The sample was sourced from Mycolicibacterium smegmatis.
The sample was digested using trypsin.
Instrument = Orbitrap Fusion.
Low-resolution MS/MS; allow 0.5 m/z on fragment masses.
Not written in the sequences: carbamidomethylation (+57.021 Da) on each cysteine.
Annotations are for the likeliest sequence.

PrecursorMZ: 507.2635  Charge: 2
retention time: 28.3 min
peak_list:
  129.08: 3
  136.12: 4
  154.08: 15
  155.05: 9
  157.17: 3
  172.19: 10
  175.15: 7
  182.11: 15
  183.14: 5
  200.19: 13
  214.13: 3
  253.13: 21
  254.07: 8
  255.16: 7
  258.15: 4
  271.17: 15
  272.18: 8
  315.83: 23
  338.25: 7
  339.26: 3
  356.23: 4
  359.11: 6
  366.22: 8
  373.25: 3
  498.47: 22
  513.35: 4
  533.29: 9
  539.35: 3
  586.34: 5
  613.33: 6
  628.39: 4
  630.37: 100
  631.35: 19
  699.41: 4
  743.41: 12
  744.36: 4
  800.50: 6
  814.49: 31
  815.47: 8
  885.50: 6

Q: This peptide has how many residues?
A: Residues: 9.

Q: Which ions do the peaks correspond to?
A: y1 (175.15), y2 (272.18), y3 (373.25), y4 (533.29), y5 (630.37), y5^2+ (315.83), y6 (743.41), y7 (814.49), y8 (885.50), b2 (200.19), b3 (271.17), y1-18 (157.17), y4-18^2+ (258.15), b2-18 (182.11), b3-18 (253.13), b4-18 (366.22), a2 (172.19), p-18^2+ (498.47), y5 13C (631.35), y6 13C (744.36), y7 13C (815.47)

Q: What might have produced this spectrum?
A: QAALPCTPR (99%)